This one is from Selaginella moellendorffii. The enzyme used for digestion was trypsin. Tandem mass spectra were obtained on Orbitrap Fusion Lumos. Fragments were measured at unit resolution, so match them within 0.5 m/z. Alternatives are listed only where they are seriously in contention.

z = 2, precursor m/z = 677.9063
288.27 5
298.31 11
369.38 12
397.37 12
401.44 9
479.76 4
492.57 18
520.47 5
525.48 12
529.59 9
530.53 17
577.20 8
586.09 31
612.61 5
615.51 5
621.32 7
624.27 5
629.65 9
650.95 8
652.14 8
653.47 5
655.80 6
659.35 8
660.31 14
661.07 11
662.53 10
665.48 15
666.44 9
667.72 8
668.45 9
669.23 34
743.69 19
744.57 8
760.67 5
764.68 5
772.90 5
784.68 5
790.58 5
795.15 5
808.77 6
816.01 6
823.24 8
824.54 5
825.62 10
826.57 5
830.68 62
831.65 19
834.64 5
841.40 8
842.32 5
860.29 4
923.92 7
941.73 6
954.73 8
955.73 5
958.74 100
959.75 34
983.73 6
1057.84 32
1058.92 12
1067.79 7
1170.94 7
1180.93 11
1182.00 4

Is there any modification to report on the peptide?
No modification to report.

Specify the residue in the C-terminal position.
The residue is arginine (R).

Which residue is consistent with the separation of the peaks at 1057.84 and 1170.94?
The gap equals 113.10 and corresponds to leucine or isoleucine (L/I), which has a residue mass of 113.08.

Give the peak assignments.
m/z 288.27: y(2)
m/z 401.44: y(3)
m/z 530.53: y(4)
m/z 629.65: y(5)
m/z 743.69: y(6)
m/z 830.68: y(7)
m/z 958.74: y(8)
m/z 1057.84: y(9)
m/z 529.59: y(9)^2+
m/z 1170.94: y(10)
m/z 586.09: y(10)^2+
m/z 298.31: b(3)
m/z 397.37: b(4)
m/z 525.48: b(5)
m/z 825.62: b(8)
m/z 954.73: b(9)
m/z 1067.79: b(10)
m/z 1180.93: b(11)
m/z 941.73: y(8)-NH3
m/z 577.20: y(10)-H2O^2+
m/z 808.77: b(8)-NH3
m/z 369.38: a(4)
m/z 669.23: p-H2O^2+
m/z 744.57: y(6) isotope
m/z 826.57: b(8) isotope
m/z 831.65: y(7) isotope
m/z 955.73: b(9) isotope
m/z 959.75: y(8) isotope
m/z 1058.92: y(9) isotope
m/z 1182.00: b(11) isotope

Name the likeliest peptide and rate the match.
LALVQSNVELLR (99%)

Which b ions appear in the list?
b3, b4, b5, b8, b9, b10 and b11.